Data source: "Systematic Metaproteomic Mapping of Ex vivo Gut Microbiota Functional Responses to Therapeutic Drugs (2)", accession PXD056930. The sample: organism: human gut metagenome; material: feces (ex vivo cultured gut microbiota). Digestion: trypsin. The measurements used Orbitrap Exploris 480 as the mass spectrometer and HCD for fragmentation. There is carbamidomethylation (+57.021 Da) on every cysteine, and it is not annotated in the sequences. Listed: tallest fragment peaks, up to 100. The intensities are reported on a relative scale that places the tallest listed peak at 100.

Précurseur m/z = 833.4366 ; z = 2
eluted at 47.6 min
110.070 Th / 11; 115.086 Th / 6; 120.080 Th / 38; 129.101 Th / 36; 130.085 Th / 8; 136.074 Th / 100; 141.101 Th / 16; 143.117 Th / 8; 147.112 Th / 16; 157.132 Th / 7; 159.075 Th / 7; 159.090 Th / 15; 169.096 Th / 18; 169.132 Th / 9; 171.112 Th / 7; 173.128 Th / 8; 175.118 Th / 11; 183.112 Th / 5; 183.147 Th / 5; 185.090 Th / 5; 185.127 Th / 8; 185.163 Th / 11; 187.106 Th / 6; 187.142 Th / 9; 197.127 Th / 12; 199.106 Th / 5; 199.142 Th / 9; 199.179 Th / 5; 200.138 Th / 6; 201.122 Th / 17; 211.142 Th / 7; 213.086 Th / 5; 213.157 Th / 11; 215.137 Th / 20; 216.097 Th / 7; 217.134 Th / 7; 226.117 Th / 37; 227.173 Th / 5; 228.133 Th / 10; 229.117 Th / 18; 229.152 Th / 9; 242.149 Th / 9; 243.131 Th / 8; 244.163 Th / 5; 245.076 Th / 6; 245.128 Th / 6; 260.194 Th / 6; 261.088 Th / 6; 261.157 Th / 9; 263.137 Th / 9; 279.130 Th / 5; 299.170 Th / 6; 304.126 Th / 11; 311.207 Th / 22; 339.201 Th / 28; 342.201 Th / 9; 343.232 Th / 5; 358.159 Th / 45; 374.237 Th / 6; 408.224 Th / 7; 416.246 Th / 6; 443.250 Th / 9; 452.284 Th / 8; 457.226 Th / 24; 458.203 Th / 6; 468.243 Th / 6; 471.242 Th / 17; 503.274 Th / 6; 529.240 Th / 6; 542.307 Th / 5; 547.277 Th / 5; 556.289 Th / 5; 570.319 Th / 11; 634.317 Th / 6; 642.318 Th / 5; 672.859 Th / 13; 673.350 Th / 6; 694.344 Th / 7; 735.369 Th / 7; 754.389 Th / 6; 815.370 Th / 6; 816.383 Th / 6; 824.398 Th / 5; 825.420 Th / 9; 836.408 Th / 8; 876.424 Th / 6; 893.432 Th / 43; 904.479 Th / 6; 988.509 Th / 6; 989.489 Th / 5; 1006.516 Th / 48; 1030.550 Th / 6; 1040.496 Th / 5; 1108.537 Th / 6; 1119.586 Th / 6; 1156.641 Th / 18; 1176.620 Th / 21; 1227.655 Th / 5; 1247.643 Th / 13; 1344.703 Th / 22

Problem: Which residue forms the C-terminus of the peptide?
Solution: K, that is, lysine.

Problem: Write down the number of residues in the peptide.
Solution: The peptide has 16 residues.

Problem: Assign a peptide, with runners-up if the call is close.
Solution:
1) ASYPAGIIGTTMENLK (fairly high, 90%)

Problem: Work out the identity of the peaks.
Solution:
129.101	y1-H2O
130.085	y1-NH3
136.074	imm(Y)
147.112	y1
159.075	b2
226.117	PAG internal
242.149	AGI internal
260.194	y2
304.126	b3-H2O
339.201	PAGI internal
374.237	y3
452.284	PAGII internal
503.274	y4
529.240	b6-H2O
634.317	y5
642.318	b7-H2O
672.859	y13^2
735.369	y6
754.389	y14^2
836.408	y7
893.432	y8
988.509	y9-H2O
989.489	y9-NH3
1006.516	y9
1176.620	y11
1344.703	y13

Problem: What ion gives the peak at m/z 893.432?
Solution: m/z 893.432 is assigned as y8, that is, the last 8 residues (GTTMENLK), charge 1+.

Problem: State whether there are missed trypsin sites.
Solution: No missed sites.

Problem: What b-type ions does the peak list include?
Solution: b2.